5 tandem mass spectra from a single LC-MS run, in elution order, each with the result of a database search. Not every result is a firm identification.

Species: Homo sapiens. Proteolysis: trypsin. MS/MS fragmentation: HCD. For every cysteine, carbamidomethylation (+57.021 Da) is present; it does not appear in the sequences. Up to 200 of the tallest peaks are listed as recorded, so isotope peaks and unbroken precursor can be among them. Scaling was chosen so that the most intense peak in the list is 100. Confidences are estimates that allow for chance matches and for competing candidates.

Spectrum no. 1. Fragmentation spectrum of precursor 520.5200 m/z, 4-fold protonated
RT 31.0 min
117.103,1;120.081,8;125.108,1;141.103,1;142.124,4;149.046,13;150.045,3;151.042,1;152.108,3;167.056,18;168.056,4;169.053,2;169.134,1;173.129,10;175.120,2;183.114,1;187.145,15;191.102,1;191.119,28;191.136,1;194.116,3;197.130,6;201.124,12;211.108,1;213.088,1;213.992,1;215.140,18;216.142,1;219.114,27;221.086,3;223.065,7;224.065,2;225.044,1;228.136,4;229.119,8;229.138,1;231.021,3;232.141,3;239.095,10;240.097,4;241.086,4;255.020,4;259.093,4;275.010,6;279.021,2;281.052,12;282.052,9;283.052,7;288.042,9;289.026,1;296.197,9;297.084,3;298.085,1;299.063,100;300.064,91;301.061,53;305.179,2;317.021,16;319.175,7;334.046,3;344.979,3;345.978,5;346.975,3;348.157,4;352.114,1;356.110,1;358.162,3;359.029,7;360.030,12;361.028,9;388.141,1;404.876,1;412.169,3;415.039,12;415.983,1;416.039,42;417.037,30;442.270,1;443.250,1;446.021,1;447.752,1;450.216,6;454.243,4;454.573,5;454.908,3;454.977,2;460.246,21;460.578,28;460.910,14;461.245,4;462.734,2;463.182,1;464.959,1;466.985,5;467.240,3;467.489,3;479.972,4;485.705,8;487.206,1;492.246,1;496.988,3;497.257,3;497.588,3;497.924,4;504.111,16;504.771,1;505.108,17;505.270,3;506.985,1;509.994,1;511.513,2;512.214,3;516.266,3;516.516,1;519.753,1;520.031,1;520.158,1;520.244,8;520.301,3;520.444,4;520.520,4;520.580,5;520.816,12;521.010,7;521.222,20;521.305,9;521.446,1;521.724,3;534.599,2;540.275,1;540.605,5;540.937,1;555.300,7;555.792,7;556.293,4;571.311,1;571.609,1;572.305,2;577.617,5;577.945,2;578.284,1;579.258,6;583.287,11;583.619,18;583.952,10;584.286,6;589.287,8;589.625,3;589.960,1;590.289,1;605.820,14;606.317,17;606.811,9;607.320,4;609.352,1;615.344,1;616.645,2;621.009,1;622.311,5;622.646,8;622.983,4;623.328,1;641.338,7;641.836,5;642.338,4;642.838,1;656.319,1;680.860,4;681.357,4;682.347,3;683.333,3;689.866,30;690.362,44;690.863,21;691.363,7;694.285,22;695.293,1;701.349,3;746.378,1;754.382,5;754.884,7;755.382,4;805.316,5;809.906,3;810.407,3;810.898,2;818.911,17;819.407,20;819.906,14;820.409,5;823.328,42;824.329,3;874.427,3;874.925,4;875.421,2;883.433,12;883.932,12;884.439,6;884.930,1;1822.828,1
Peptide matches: {"LTVQ[Deamidated]EEPATTNREPSHIR": 0.80, "LTVQEEPATTN[Deamidated]REPSHIR": 0.10}
Positional isomers that this scan does not fully resolve.
Precursor neutral mass: 2078.051 Da
Labelled peaks for the leading candidate: 175.120 y(1); 187.145 a(2); 197.130 b(2)-H2O; 215.140 b(2); 216.142 b(2) isotope; 296.197 b(3)-H2O; 305.179 y(5)++; 443.250 b(4); 447.752 y(7)++; 460.246 y(12)+++; 460.578 y(12)+++ isotope; 460.910 y(12)+++ 2nd isotope; 461.245 y(12)+++ 3rd isotope; 466.985 y(16)++++; 467.240 y(16)++++ isotope; 467.489 y(16)++++ 2nd isotope; 492.246 y(17)++++; 504.771 y(8)++; 516.266 prec-NH3++++; 516.516 prec-NH3++++ isotope; 520.520 prec++++; 555.300 y(9)++; 572.305 b(5); 589.287 y(15)+++; 589.625 y(15)+++ isotope; 589.960 y(15)+++ 2nd isotope; 605.820 y(10)++; 606.317 y(10)++ isotope; 609.352 y(5); 622.311 y(16)+++; 622.646 y(16)+++ isotope; 622.983 y(16)+++ 2nd isotope; 641.338 y(11)++; 641.836 y(11)++ isotope; 642.338 y(11)++ 2nd isotope; 642.838 y(11)++ 3rd isotope; 680.860 y(12)-H2O++; 681.357 y(12)-NH3++; 683.333 b(6)-H2O; 689.866 y(12)++; 690.362 y(12)++ isotope; 690.863 y(12)++ 2nd isotope; 691.363 y(12)++ 3rd isotope; 701.349 b(6); 754.382 y(13)++; 754.884 y(13)++ isotope; 755.382 y(13)++ 2nd isotope; 809.906 y(14)-H2O++; 810.407 y(14)-NH3++; 818.911 y(14)++; 819.407 y(14)++ isotope; 819.906 y(14)++ 2nd isotope; 820.409 y(14)++ 3rd isotope; 874.427 y(15)-H2O++; 874.925 y(15)-NH3++; 875.421 y(15)-NH3++ isotope; 883.433 y(15)++; 883.932 y(15)++ isotope; 884.439 y(15)++ 2nd isotope

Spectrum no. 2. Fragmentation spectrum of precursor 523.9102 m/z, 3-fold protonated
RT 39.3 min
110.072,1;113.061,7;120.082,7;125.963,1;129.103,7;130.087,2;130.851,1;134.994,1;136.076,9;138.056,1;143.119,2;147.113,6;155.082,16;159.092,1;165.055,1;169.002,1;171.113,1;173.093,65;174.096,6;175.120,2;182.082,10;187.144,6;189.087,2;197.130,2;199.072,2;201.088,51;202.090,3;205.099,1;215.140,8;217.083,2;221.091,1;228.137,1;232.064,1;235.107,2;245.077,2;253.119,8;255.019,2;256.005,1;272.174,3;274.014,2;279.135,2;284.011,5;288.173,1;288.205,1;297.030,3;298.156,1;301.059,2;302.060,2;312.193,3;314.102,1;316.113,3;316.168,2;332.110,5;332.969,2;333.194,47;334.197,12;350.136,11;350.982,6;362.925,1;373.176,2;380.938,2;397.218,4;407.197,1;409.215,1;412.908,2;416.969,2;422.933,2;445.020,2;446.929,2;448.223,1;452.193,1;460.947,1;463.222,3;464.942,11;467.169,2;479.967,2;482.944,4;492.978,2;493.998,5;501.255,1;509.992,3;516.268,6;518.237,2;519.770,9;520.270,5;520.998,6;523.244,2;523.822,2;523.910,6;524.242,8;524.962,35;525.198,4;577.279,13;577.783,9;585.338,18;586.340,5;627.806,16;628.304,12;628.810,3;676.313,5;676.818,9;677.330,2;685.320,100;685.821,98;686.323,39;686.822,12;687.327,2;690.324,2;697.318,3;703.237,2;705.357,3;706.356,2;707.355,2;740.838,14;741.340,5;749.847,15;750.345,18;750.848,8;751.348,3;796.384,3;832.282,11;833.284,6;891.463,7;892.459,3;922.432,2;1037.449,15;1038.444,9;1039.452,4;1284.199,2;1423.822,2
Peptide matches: {"AEDTDFSVKEDWK": 0.99}
Modifications: none
Calculated monoisotopic mass: 1568.6995 Da
Cleavages seen: 10 of 12
Precursor neutral mass: 1568.709 Da
Labelled peaks: 120.082 imm. F; 129.103 y(1)-H2O; 130.087 y(1)-NH3; 147.113 y(1); 159.092 imm. W; 173.093 a(2); 174.096 a(2) isotope; 189.087 int. DT-CO; 199.072 int. DT-H2O; 201.088 b(2); 202.090 b(2) isotope; 217.083 int. DT; 235.107 int. FS; 245.077 int. ED; 314.102 int. DTD-H2O; 316.113 b(3); 316.168 y(2)-NH3; 332.110 int. DTD; 333.194 y(2); 334.197 y(2) isotope; 350.136 int. DFS; 373.176 int. KED; 448.223 y(3); 518.237 prec-NH3+++; 519.770 y(8)++; 520.270 y(8)++ isotope; 523.910 prec+++; 524.242 prec+++ isotope; 577.279 y(9)++; 577.783 y(9)++ isotope; 627.806 y(10)++; 628.304 y(10)++ isotope; 628.810 y(10)++ 2nd isotope; 676.313 y(11)-H2O++; 676.818 y(11)-NH3++; 685.320 y(11)++; 685.821 y(11)++ isotope; 686.323 y(11)++ 2nd isotope; 686.822 y(11)++ 3rd isotope; 705.357 y(5); 706.356 y(5) isotope; 740.838 y(12)-H2O++; 741.340 y(12)-H2O++ isotope; 749.847 y(12)++; 750.345 y(12)++ isotope; 750.848 y(12)++ 2nd isotope; 751.348 y(12)++ 3rd isotope; 891.463 y(7); 892.459 y(7) isotope

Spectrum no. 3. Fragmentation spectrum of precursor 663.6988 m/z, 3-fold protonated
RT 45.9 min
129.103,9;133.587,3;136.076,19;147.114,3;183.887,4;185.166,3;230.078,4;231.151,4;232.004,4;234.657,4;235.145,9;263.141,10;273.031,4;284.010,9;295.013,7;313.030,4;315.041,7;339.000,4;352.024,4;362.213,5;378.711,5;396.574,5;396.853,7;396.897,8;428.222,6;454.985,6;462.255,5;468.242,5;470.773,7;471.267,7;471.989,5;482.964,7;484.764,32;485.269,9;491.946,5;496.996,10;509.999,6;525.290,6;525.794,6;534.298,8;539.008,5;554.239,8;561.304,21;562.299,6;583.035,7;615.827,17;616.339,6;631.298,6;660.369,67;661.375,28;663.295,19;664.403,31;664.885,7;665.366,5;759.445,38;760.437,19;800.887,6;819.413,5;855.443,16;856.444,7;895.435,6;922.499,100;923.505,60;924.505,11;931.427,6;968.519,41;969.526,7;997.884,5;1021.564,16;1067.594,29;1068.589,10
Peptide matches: {"KQQQLN[Deamidated]NLVYVVTNQAK": 0.20, "KQQQLNN[Deamidated]LVYVVTNQAK": 0.20, "KQ[Deamidated]QQLNNLVYVVTNQAK": 0.15, "KQQQ[Deamidated]LNNLVYVVTNQAK": 0.15}
Positional isomers that this scan does not fully resolve.
Precursor neutral mass: 1988.075 Da
Labelled peaks for the leading candidate: 129.103 y(1)-H2O; 136.076 imm. Y; 147.114 y(1); 230.078 int. N[Deamidated]N; 235.145 int. VY-CO; 263.141 int. VY; 428.222 b(7)++; 484.764 b(8)++; 485.269 b(8)++ isotope; 525.290 b(9)-H2O++; 525.794 b(9)-H2O++ isotope; 534.298 b(9)++; 561.304 y(5); 615.827 b(10)++; 616.339 y(11)-NH3++; 660.369 y(6); 661.375 y(6) isotope; 665.366 b(11)++; 759.445 y(7); 855.443 b(7); 856.444 b(7) isotope; 922.499 y(8); 923.505 y(8) isotope; 924.505 y(8) 2nd isotope; 968.519 b(8); 969.526 b(8) isotope; 1021.564 y(9); 1067.594 b(9); 1068.589 b(9) isotope

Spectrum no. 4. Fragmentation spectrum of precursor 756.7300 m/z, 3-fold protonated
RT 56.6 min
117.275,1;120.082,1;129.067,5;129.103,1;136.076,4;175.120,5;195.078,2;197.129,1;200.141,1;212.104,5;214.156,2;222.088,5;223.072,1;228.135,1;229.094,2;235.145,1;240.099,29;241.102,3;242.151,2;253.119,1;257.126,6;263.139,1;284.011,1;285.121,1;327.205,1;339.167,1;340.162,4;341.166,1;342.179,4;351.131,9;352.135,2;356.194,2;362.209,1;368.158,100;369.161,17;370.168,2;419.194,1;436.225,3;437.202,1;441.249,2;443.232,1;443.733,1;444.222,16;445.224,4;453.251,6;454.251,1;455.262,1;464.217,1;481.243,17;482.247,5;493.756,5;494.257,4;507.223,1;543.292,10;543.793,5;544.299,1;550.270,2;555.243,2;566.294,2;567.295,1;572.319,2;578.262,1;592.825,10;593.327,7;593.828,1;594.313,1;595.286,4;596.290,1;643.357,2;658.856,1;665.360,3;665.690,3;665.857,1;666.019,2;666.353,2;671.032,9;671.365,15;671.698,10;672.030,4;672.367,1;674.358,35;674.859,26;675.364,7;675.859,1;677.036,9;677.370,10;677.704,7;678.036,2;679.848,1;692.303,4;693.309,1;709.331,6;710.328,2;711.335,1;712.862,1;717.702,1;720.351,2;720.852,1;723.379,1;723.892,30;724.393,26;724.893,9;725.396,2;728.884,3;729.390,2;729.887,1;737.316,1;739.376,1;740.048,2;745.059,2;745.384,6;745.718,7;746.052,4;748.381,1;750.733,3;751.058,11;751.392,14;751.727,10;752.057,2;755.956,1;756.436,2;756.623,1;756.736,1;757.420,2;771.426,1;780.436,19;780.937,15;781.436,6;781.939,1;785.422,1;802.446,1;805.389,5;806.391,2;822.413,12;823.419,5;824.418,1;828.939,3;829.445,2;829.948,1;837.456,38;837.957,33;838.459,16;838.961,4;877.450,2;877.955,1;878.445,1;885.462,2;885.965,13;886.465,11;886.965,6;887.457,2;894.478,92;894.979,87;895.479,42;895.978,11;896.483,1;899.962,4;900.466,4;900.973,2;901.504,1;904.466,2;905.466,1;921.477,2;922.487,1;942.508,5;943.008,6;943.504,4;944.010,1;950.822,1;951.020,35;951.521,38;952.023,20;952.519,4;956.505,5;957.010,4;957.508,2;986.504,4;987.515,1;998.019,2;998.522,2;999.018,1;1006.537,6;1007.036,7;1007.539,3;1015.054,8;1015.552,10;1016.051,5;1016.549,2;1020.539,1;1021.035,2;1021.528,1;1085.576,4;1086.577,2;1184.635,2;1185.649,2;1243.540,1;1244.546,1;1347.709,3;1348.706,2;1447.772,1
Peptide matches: {"[Gln->pyro-Glu]-QQQLNNLVYVVTNQAKPGDR": 0.99}
Modifications: cyclisation to pyroglutamate on the N-terminus
Calculated monoisotopic mass: 2267.1658 Da
Cleavages seen: 15 of 19
Precursor neutral mass: 2267.168 Da
Labelled peaks: 136.076 imm. Y; 175.120 y(1); 200.141 int. AK; 212.104 a(2); 214.156 int. QL-CO; 222.088 b(2)-H2O; 223.072 b(2)-NH3; 228.135 int. LN; 229.094 int. NN; 235.145 int. VY-CO; 240.099 b(2); 241.102 b(2) isotope; 242.151 int. QL; 257.126 int. QQ; 263.139 int. VY; 327.205 int. NLV; 340.162 a(3); 341.166 a(3) isotope; 342.179 int. LNN; 351.131 b(3)-NH3; 352.135 b(3)-NH3 isotope; 356.194 int. QLN; 362.209 int. VYV; 368.158 b(3); 369.161 b(3) isotope; 441.249 int. NNLV; 443.232 y(8)++; 443.733 y(8)++ isotope; 444.222 y(4); 445.224 y(4) isotope; 453.251 a(4); 454.251 a(4) isotope; 455.262 int. LNNL; 464.217 b(4)-NH3; 481.243 b(4); 482.247 b(4) isotope; 493.756 y(9)++; 494.257 y(9)++ isotope; 543.292 y(10)++; 543.793 y(10)++ isotope; 544.299 y(10)++ 2nd isotope; 567.295 a(5); 572.319 y(5); 578.262 b(5)-NH3; 592.825 y(11)++; 593.327 y(11)++ isotope; 593.828 y(11)++ 2nd isotope; 595.286 b(5); 596.290 b(5) isotope; 643.357 y(6); 674.358 y(12)++; 674.859 y(12)++ isotope; 675.364 y(12)++ 2nd isotope; 677.036 y(18)+++; 677.370 y(18)+++ isotope; 677.704 y(18)+++ 2nd isotope; 678.036 y(18)+++ 3rd isotope; 692.303 b(6)-NH3; 693.309 b(6)-NH3 isotope; 709.331 b(6); 710.328 b(6) isotope; 711.335 b(6) 2nd isotope; 723.892 y(13)++; 724.393 y(13)++ isotope; 724.893 y(13)++ 2nd isotope; 725.396 y(13)++ 3rd isotope; 750.733 prec-H2O+++; 751.058 prec-NH3+++; 751.392 prec-NH3+++ isotope; 751.727 prec-NH3+++ 2nd isotope; 752.057 prec-NH3+++ 3rd isotope; 756.736 prec+++; 780.436 y(14)++; 780.937 y(14)++ isotope; 781.436 y(14)++ 2nd isotope; 781.939 y(14)++ 3rd isotope; 805.389 b(7)-NH3; 806.391 b(7)-NH3 isotope; 822.413 b(7); 823.419 b(7) isotope; 824.418 b(7) 2nd isotope; 828.939 y(15)-NH3++; 829.445 y(15)-NH3++ isotope; 829.948 y(15)-NH3++ 2nd isotope; 837.456 y(15)++; 837.957 y(15)++ isotope; 838.459 y(15)++ 2nd isotope; 838.961 y(15)++ 3rd isotope; 885.462 y(8); 885.965 y(16)-NH3++; 886.465 y(16)-NH3++ isotope; 886.965 y(16)-NH3++ 2nd isotope; 894.478 y(16)++; 894.979 y(16)++ isotope; 895.479 y(16)++ 2nd isotope; 895.978 y(16)++ 3rd isotope; 921.477 b(8); 922.487 b(8) isotope; 942.508 y(17)-NH3++; 943.008 y(17)-NH3++ isotope; 943.504 y(17)-NH3++ 2nd isotope; 944.010 y(17)-NH3++ 3rd isotope; 951.020 y(17)++; 951.521 y(17)++ isotope; 952.023 y(17)++ 2nd isotope; 952.519 y(17)++ 3rd isotope; 986.504 y(9); 987.515 y(9) isotope; 1006.537 y(18)-NH3++; 1007.036 y(18)-NH3++ isotope; 1007.539 y(18)-NH3++ 2nd isotope; 1015.054 y(18)++; 1015.552 y(18)++ isotope; 1016.051 y(18)++ 2nd isotope; 1016.549 y(18)++ 3rd isotope; 1085.576 y(10); 1086.577 y(10) isotope; 1184.635 y(11); 1185.649 y(11) isotope; 1347.709 y(12); 1348.706 y(12) isotope

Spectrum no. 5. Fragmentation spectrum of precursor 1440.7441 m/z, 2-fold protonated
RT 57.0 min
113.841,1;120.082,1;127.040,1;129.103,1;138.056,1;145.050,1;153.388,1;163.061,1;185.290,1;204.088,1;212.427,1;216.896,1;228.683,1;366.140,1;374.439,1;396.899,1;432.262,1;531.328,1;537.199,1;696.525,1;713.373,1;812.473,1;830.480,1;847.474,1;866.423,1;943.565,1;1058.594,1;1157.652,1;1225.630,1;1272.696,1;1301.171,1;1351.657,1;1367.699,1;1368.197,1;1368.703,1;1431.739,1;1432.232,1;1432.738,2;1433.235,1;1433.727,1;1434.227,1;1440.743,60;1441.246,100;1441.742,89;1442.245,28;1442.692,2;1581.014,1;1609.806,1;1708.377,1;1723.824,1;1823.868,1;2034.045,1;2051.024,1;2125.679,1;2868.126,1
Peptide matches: {"FGLSIAQLIDVDEKNQMMTTNVWVK": 0.90}
Modifications: none
Calculated monoisotopic mass: 2879.4561 Da
Cleavages seen: 10 of 24
Precursor neutral mass: 2879.474 Da
Labelled peaks: 120.082 imm. F; 129.103 y(1)-H2O; 432.262 y(3); 531.328 y(4); 812.473 b(8)-H2O; 830.480 b(8); 847.474 y(7); 943.565 b(9); 1058.594 b(10); 1157.652 b(11); 1272.696 b(12); 1351.657 y(11); 1367.699 b(24)++; 1431.739 prec-H2O++; 1432.232 prec-NH3++; 1432.738 prec-NH3++ isotope; 1433.235 prec-NH3++ 2nd isotope; 1433.727 prec-NH3++ 3rd isotope; 1440.743 prec++; 1441.246 prec++ isotope; 1441.742 prec++ 2nd isotope; 1442.245 prec++ 3rd isotope; 1723.824 y(14); 2051.024 y(17)